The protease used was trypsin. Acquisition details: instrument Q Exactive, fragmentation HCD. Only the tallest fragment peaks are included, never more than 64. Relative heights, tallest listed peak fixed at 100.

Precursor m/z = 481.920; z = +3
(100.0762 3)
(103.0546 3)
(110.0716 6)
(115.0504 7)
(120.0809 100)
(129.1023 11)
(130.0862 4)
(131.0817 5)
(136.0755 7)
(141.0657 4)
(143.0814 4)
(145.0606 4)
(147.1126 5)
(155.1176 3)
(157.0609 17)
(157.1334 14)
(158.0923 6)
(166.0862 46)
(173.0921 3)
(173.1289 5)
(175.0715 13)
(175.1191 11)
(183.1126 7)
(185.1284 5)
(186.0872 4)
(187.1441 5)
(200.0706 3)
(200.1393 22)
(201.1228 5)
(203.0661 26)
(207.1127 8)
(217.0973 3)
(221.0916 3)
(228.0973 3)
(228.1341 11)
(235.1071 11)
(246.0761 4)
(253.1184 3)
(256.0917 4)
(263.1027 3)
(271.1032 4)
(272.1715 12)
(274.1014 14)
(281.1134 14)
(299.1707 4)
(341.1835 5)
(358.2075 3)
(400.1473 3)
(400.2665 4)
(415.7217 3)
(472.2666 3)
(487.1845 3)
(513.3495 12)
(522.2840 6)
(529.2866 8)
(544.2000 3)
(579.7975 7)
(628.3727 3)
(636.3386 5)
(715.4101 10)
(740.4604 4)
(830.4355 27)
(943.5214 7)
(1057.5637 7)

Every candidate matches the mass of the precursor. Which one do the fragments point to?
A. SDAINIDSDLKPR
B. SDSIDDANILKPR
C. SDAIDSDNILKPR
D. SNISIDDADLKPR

(A)
Matched b and y ions stand at 15 for A, 5 for B, 8 for C and 5 for D.

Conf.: 99%
Labelled peaks: y(1) (175.1191), y(2) (272.1715), y(3) (400.2665), y(4) (513.3495), y(5) (628.3727), y(6) (715.4101), y(6)²⁺ (358.2075), y(7) (830.4355), y(7)²⁺ (415.7217), y(8) (943.5214), y(8)²⁺ (472.2666), y(9) (1057.5637), y(9)²⁺ (529.2866), b(2) (203.0661), b(3) (274.1014), y(1)-NH3 (158.0923), b(3)-H2O (256.0917), a(2) (175.0715), int(AIN) (299.1707)